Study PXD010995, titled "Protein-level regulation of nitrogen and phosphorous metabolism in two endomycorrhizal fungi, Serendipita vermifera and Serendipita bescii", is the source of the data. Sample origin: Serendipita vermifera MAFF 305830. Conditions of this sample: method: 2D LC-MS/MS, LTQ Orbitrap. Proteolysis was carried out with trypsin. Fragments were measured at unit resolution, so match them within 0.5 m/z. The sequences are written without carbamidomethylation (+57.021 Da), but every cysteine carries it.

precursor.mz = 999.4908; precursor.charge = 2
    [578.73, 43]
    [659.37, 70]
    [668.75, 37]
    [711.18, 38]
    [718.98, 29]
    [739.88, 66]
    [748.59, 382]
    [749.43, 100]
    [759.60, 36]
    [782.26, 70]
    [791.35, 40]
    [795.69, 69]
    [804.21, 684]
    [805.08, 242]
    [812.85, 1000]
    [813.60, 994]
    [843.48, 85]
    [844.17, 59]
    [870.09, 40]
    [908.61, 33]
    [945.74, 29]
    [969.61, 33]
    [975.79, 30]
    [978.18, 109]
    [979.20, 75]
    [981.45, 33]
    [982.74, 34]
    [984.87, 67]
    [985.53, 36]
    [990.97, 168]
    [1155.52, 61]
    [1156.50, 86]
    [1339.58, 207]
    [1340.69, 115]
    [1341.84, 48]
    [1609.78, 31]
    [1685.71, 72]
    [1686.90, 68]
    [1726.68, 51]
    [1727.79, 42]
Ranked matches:
1. (-17.03)-QFDERPSPSTVNGQTVPR - probable, 90%
PTMs: cyclisation to pyroglutamate on the N-terminus
Formula: C85H132N26O30
Species: Serendipita vermifera
Order taken from the database: Q1-D3, P6-S7, P8-V16, P17-R18
Peak annotations: y_11 at 1155.52 | y_13 at 1339.58 | y_14++ at 748.59 | y_15++ at 812.85 | b_5 at 659.37 | b_7 at 843.48 | b_16 at 1726.68 | y_15-H2O++ at 804.21 | b_15-H2O at 1609.78 | y_13 isotope at 1340.69 | b_16 isotope at 1727.79